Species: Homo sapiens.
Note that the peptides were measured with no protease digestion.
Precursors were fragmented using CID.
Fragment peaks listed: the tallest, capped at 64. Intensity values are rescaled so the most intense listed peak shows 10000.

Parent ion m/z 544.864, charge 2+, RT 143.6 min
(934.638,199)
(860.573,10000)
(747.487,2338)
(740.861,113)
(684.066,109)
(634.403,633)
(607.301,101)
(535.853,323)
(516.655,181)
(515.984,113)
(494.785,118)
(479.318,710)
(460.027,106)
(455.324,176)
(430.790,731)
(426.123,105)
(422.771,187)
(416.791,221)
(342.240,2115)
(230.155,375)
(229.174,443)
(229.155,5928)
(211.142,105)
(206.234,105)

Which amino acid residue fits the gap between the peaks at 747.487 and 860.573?
The residue matching the gap of 113.086 is leucine or isoleucine (L/I), residue mass 113.084.

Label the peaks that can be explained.
211.14 = y2-H2O; 229.16 = y2; 342.24 = y3; 430.79 = b8^2; 455.32 = y4; 479.32 = b9^2; 634.40 = b6; 747.49 = b7; 860.57 = b8; 934.64 = y8

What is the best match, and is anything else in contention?
1) GPPRLLLLPL (confident)

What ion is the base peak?
You are looking at b8 at m/z 860.573, which corresponds to the first 8 residues (GPPRLLLL), charge 1+.

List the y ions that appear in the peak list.
y2, y3, y4 and y8.

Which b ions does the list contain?
b6, b7, b8 and b9.

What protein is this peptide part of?
T-cell antigen CD7 (CD7, P09564), residues 3 to 12.